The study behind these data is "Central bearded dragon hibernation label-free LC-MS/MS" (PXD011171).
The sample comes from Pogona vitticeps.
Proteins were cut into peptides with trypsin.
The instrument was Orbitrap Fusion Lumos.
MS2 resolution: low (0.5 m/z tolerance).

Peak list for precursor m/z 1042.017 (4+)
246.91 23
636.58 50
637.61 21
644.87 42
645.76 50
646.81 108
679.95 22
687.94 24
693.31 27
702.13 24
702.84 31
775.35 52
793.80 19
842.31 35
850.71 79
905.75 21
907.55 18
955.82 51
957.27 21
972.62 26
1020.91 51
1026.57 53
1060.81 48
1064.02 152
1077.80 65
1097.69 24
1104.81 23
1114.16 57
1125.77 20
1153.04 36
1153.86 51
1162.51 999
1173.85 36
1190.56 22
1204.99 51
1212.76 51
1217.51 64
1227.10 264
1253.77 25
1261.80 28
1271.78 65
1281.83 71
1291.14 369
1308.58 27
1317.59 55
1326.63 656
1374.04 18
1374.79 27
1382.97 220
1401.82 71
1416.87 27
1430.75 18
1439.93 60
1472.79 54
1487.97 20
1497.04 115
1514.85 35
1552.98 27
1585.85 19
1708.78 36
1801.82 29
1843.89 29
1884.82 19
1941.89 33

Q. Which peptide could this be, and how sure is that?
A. QKEVNENFAIDLIAEEPVSEVETRVISC(cam)DGGGGALGHPK
Est. probability: 99%
Other possibilities: none close

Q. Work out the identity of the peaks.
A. {"1326.63": "y26^2+", "1382.97": "y27^2+", "1064.02": "y21^2+ or b19^2+", "1497.04": "y29^2+", "850.71": "y10", "1281.83": "y25-H2O^2+", "1401.82": "b12", "1271.78": "b11-NH3", "955.82": "y19^2+", "1212.76": "y13", "1060.81": "b9", "1173.85": "b10", "1514.85": "b13", "1843.89": "b16", "972.62": "b8-NH3", "1125.77": "y12", "1487.97": "y29-H2O^2+", "1585.85": "b14"}

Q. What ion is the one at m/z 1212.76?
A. The ion at m/z 1212.76 is y13, corresponding to the last 13 residues (SCDGGGGALGHPK), charge 1+.